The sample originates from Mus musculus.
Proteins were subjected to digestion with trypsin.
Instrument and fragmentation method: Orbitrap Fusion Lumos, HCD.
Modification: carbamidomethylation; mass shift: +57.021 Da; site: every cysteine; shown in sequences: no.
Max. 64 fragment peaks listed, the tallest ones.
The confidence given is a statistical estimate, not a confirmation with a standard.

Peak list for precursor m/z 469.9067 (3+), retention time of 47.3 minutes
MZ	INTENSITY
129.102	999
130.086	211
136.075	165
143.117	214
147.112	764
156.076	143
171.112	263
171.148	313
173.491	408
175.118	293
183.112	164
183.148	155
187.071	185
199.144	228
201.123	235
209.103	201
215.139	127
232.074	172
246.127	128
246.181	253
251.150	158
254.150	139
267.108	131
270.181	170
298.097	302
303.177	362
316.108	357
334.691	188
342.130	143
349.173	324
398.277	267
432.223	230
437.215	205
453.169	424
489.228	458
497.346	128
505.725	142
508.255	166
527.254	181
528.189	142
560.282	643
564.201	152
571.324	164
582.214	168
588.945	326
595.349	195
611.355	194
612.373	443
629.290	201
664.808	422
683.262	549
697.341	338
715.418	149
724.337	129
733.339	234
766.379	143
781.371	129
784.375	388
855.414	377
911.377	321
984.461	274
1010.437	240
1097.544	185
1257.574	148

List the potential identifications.
KAVVVDITEHCH
Chance of being right: 99%
Alternative assignments: none found

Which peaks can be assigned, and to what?
156.076 = y1; 316.108 = y2; 453.169 = y3; 582.214 = y4; 683.262 = y5; 342.130 = y5²⁺; 911.377 = y7; 1010.437 = y8; 505.725 = y8²⁺; 398.277 = b4; 497.346 = b5; 612.373 = b6; 298.097 = y2-H2O; 564.201 = y4-H2O; 183.112 = b2-NH3; 595.349 = b6-NH3; 270.181 = internal AVV; 528.189 = internal TEHC
Probable second peptide in the scan: IGELHACIEASHQEQR [z=4] - 171.112 = b2; 175.118 = y1; 303.177 = y2; 432.223 = y3; 560.282 = y4; 697.341 = y5; 781.371 = b7; 784.375 = y6; 855.414 = y7; 1097.544 = y9; 1257.574 = y10